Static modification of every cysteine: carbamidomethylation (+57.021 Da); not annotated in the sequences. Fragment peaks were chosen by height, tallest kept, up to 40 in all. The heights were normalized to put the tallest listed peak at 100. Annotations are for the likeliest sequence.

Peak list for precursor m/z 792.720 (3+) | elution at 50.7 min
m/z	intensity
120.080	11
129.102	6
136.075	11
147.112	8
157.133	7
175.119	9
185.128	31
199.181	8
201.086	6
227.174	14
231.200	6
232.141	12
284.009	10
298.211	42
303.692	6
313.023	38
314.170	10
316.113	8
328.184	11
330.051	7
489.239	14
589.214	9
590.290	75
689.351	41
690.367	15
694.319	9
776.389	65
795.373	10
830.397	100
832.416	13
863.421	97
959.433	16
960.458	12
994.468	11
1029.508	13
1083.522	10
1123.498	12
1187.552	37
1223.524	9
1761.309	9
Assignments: 157.133 internal-LA-CO, 175.119 y1, 185.128 internal-LA, 199.181 a2, 201.086 internal-AE, 227.174 b2, 232.141 y2, 298.211 b3, 314.170 internal-LAE, 316.113 internal-AED, 489.239 y4, 590.290 y5, 689.351 y6, 776.389 y7, 863.421 y8, 994.468 y9, 1223.524 y12
First choice: ILANLEQGLAEDGGMSSVTQEGR as its M+1 isotope, probability 0.85
Modified residues: none | Formula: C97H163N29O38S | Monoisotopic mass: 2374.1435 Da | Cleavages seen: 11 of 22 | Measured neutral mass: 2375.138 Da (M+1 peak)

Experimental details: The sample was prepared from Homo sapiens. Peptides were produced with trypsin as the protease. Acquired with HCD fragmentation.